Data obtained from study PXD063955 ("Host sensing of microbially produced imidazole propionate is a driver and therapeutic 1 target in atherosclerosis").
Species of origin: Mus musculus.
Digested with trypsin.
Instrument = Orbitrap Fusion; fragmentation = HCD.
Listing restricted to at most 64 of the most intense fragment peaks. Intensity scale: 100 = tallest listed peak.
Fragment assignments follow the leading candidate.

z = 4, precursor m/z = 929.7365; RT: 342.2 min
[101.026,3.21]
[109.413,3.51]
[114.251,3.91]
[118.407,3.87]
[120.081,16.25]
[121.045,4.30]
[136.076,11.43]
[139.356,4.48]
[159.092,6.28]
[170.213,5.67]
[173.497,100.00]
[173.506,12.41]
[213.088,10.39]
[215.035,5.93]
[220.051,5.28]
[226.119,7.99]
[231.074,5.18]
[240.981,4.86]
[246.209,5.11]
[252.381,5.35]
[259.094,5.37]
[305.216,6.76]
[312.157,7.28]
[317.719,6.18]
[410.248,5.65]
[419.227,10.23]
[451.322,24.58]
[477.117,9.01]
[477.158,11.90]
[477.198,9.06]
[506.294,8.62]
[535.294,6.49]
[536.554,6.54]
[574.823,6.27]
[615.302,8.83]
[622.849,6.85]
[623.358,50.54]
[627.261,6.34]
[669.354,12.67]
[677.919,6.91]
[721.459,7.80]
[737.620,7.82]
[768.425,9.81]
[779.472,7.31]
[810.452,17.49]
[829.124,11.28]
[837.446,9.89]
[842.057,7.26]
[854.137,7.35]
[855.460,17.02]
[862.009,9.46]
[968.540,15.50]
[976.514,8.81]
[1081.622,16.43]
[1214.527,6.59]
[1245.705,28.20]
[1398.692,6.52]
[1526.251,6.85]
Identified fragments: y1 (451.322) | y4 (810.452) | y7^2 (574.823) | y8 (1245.705) | y8^2 (623.358) | b2 (506.294) | b3 (669.354) | b4 (768.425) | b5 (855.460) | b6 (968.540) | b7 (1081.622) | b5-18 (837.446) | int. PDV (312.157) | int. PESSLT (615.302) | immonium Y (136.076) | immonium W (159.092) | cleaved tag (305.216)
Candidates, best first:
  (tmtpro)-SNYVSLLPDVYDWPESSLTPPQITEEK(tmtpro), 90%
PTMs: a TMTpro tag on the N-terminus and a TMTpro tag on K27 | Mass error: +0.1 ppm | Bond coverage: 10 of 26 | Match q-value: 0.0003 | Protein: NAD-dependent malic enzyme, mitochondrial (Me2, Q99KE1)